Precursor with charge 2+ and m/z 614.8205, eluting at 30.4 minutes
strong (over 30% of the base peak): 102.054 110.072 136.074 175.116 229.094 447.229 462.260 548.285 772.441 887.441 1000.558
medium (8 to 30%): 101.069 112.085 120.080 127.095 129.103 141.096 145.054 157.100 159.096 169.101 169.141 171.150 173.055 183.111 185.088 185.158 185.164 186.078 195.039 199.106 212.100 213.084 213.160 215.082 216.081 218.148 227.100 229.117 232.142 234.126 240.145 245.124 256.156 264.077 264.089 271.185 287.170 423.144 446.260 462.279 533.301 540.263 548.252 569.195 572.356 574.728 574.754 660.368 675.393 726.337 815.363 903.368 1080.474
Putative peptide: NNLDPAAAPFAK
P(correct): 95%
Mods: none
Monoisotopic mass: 1227.6248 Da
Error: +1.4 ppm
Backbone bonds with an ion: 6 of 11
Neutral mass: 1227.626 Da
Annotation: y2 218.148; y4 462.279; y5 533.301; y7 675.393; y8 772.441; y10 1000.558; b2 229.094; y1-18 129.103; Imm-F 120.080

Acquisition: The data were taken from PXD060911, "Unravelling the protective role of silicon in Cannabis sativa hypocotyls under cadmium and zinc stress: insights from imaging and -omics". The biological source of the sample is Cannabis sativa. enzyme=trypsin. Mass spectrometer: TripleTOF 6600. Fragmentation method: CID.